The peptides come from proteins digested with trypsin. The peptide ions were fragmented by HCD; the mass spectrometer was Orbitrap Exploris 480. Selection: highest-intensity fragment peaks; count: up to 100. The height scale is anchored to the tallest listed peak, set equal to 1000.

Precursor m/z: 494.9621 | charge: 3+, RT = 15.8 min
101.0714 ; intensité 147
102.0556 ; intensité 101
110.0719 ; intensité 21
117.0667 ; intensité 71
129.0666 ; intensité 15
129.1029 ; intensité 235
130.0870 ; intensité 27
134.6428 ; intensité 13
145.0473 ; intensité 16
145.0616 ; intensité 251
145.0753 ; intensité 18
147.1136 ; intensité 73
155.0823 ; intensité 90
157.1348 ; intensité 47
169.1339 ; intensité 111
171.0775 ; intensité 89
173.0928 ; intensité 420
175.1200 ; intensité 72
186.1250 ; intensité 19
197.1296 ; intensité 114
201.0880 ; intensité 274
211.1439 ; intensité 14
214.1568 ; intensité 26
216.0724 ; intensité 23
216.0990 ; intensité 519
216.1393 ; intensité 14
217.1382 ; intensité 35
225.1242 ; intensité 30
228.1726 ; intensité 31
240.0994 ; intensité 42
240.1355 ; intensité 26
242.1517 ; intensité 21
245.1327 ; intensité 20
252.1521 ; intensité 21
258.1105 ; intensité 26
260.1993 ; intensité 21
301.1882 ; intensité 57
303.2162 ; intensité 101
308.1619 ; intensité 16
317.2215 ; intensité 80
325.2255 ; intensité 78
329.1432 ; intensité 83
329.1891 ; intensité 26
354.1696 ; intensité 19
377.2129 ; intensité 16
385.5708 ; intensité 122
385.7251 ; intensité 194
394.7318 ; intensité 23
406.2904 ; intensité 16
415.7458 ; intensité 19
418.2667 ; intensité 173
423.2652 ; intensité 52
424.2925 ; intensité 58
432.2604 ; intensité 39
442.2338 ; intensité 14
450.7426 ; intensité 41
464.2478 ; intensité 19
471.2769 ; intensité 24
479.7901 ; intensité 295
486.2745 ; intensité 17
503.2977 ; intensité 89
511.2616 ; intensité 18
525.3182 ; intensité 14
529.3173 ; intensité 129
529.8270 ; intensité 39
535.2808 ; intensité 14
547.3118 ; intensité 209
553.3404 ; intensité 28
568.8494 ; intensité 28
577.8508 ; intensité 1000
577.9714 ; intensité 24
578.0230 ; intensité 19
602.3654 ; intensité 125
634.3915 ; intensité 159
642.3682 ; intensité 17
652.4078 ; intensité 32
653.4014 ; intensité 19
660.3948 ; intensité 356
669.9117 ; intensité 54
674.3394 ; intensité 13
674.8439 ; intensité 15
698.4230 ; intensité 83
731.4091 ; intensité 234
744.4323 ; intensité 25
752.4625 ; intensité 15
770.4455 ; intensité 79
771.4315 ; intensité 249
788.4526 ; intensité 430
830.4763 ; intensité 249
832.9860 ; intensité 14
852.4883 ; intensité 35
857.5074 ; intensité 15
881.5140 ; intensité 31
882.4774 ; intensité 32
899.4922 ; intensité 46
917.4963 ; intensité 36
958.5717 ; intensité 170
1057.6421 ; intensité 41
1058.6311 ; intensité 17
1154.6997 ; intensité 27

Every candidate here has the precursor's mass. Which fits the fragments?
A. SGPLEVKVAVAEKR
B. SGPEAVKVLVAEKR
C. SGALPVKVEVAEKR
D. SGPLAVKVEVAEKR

Choice C, SGALPVKVEVAEKR. Matched b and y ions: 10 for A, 10 for B, 21 for C and 19 for D.

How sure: firm, 99%
Assigned peaks:
mz,ion
101.0714,GA-CO internal
102.0556,Imm-E
117.0667,a2
129.0666,GA internal
145.0616,b2
169.1339,PV-CO internal
175.1200,y1
197.1296,PV internal
211.1439,LP internal
216.0990,b3
228.1726,VK internal
242.1517,GAL internal
252.1521,y4++
303.2162,y2
325.2255,PVK internal
415.7458,y7++
423.2652,y11+++
424.2925,PVKV internal
432.2604,y3
471.2769,y8-NH3++
479.7901,y8++
486.2745,y4-NH3
503.2977,y4
553.3404,PVKVE internal
568.8494,y10-H2O++
577.8508,y10++
602.3654,y5
634.3915,y11++
652.4078,PVKVEV internal
653.4014,b7
669.9117,y12++
698.4230,y13++
731.4091,y6
830.4763,y7
881.5140,b9
958.5717,y8
1057.6421,y9
1154.6997,y10
Probably co-isolated: AEQLETGLK, charge 2, m/z 494.77; its peaks: y1 147.1136, b2 201.0880, y2 260.1993, y3 317.2215, y4 418.2667, b4 442.2338, y5 547.3118, y6 660.3948, y7 788.4526, y8 917.4963